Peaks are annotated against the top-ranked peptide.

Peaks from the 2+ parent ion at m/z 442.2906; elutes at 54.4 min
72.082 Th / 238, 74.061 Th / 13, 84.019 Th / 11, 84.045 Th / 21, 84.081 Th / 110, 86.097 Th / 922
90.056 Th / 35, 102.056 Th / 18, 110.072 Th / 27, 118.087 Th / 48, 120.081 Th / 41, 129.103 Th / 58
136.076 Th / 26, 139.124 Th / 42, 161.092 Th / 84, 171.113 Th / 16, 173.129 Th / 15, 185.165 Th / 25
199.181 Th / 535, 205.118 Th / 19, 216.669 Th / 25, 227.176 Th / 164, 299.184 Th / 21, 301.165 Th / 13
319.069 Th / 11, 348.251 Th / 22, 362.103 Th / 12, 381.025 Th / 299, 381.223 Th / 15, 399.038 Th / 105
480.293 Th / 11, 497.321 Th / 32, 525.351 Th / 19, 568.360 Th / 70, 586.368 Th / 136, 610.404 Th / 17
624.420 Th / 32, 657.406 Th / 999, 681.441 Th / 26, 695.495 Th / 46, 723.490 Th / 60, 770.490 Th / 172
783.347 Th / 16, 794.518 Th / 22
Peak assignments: 90.06 y1+ +A, 161.09 y2+ +A, 586.37 y6+, 657.41 y7+ +A, 770.49 y8+ +L, 227.18 b2+ +LL, 525.35 b5+ +AAR, 624.42 b6+ +V, 723.49 b7+ +V, 199.18 a2+, 695.50 a7+, 171.11 int VA, 299.18 int AAR, 72.08 Imm-V, 86.10 Imm-L/I
Top candidate: LLAARVVAA
Estimated probability: 0.99
Formula: C40H74N12O10
Calculated monoisotopic mass: 882.5651 Da
Cleavages seen: 7 of 8
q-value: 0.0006
Species: Homo sapiens
Stretches of unproven order: A4-R5

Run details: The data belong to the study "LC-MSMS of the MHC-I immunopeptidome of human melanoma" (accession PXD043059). Derived from Homo sapiens. No protease was added before measurement. Spectra were acquired on orbitrap.